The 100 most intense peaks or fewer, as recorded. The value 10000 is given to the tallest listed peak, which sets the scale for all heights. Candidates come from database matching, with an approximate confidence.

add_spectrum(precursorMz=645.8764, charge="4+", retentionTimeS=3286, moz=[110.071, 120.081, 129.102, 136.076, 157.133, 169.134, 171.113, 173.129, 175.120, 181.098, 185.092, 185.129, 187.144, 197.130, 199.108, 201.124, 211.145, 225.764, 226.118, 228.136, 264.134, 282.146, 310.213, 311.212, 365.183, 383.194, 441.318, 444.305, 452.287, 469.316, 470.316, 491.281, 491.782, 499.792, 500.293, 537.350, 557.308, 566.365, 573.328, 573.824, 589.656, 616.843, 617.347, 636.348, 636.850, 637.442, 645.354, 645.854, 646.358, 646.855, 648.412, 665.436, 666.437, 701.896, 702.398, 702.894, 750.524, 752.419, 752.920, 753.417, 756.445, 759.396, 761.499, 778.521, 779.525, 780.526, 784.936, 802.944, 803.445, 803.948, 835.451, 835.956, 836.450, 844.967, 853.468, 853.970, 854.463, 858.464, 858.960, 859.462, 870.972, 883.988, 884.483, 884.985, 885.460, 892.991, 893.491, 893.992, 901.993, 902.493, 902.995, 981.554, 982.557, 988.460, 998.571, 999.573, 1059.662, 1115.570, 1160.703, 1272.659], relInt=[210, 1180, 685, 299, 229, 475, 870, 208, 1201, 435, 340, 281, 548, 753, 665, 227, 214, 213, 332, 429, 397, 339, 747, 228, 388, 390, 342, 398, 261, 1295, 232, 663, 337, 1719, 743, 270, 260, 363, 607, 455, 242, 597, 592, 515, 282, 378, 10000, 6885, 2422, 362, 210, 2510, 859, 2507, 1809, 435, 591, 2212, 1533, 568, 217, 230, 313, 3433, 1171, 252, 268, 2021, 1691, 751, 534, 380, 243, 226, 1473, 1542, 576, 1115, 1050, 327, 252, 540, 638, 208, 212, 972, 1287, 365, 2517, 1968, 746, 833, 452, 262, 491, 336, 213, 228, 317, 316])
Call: KLNLPVLPTTTIGSFPQTVELRR
Posterior probability: 0.99
Also possible: none found
Mods: none | Formula: C117H198N32O33 | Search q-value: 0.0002 | Order taken from the database: K1-L4, I12-G13, P16-E20, L21-R22
Peak assignments:
* 175.120 = y(1)
* 444.305 = y(3)
* 998.571 = y(8)
* 499.792 = y(8) 2+
* 573.328 = y(9) 2+
* 616.843 = y(10) 2+
* 701.896 = y(12) 2+
* 752.419 = y(13) 2+
* 802.944 = y(14) 2+
* 853.468 = y(15) 2+
* 901.993 = y(16) 2+
* 469.316 = b(4)
* 566.365 = b(5)
* 665.436 = b(6)
* 778.521 = b(7)
* 756.445 = y(6)-NH3
* 981.554 = y(8)-NH3
* 491.281 = y(8)-NH3 2+
* 636.348 = y(11)-H2O 2+
* 892.991 = y(16)-H2O 2+
* 452.287 = b(4)-NH3
* 648.412 = b(6)-NH3
* 761.499 = b(7)-NH3
* 1059.662 = b(10)-H2O
* 1160.703 = b(11)-H2O
* 441.318 = a(4)
* 637.442 = a(6)
* 750.524 = a(7)
* 169.134 = internal PV-CO
* 171.113 = internal IG
* 173.129 = internal TV-CO
* 181.098 = internal PT-H2O
* 197.130 = internal PV
* 199.108 = internal PT
* 201.124 = internal TV
* 211.145 = internal LP
* 226.118 = internal PQ
* 228.136 = internal LN
* 310.213 = internal LPV
* 120.081 = imm. F
* 470.316 = b(4) isotope
* 491.782 = y(8)-NH3 2+ isotope
* 500.293 = y(8) 2+ isotope
* 617.347 = y(10) 2+ isotope
* 636.850 = y(11)-H2O 2+ isotope
* 666.437 = b(6) isotope
* 702.398 = y(12) 2+ isotope
* 702.894 = y(12) 2+ 2nd isotope
* 752.920 = y(13) 2+ isotope
* 753.417 = y(13) 2+ 2nd isotope
* 779.525 = b(7) isotope
* 780.526 = b(7) 2nd isotope
* 803.445 = y(14) 2+ isotope
* 803.948 = y(14) 2+ 2nd isotope
* 853.970 = y(15) 2+ isotope
* 893.491 = y(16)-H2O 2+ isotope
* 893.992 = y(16)-H2O 2+ 2nd isotope
* 902.493 = y(16) 2+ isotope
* 902.995 = y(16) 2+ 2nd isotope
* 982.557 = y(8)-NH3 isotope
* 999.573 = y(8) isotope

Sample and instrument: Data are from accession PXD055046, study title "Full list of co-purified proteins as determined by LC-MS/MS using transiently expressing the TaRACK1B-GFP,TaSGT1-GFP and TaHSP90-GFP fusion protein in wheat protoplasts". The biological source of the sample is Triticum aestivum. The sample: material: protoplasts; genotype: transient expression of TaSGT1-GFP; treatment: bait TaSGT1-GFP; time: 16 h after transfection; extract: immunoprecipitation eluate. The protease used was trypsin. Ions fragmented via HCD.